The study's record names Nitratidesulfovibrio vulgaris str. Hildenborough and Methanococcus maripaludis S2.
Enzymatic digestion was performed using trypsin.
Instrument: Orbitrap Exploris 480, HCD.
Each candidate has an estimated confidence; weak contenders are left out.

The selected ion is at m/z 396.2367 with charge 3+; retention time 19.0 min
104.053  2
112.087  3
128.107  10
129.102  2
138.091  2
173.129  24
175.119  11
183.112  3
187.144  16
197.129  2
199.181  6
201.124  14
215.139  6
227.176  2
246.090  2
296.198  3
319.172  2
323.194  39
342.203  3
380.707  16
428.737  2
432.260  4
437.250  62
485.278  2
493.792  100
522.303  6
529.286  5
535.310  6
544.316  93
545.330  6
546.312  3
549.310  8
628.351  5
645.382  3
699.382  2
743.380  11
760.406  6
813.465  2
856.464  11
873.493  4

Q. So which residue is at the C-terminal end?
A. Arginine (R)

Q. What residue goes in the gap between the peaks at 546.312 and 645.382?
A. The two peaks differ by 99.070; this matches valine (V), residue mass 99.068.

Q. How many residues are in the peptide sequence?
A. Number of residues: 10.

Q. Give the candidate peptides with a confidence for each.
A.
1. VTILDVNTRR - secure, 99%

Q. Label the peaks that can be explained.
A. imm(R-NH3) at 112.087, a2+ at 173.129, y1+ at 175.119, b2-H2O+ at 183.112, internal TI-CO at 187.144, internal TI-H2O at 197.129, internal IL-CO at 199.181, b2+ at 201.124, internal TI at 215.139, internal IL at 227.176, b3-H2O+ at 296.198, y5++ at 323.194, internal ILD at 342.203, y6++ at 380.707, y7-NH3++ at 428.737, y7++ at 437.250, y8-NH3++ at 485.278, y8++ at 493.792, y4-NH3+ at 529.286, y9-H2O++ at 535.310, y9++ at 544.316, y4+ at 546.312, y5-NH3+ at 628.351, y5+ at 645.382, y6-NH3+ at 743.380, y6+ at 760.406, y7+ at 873.493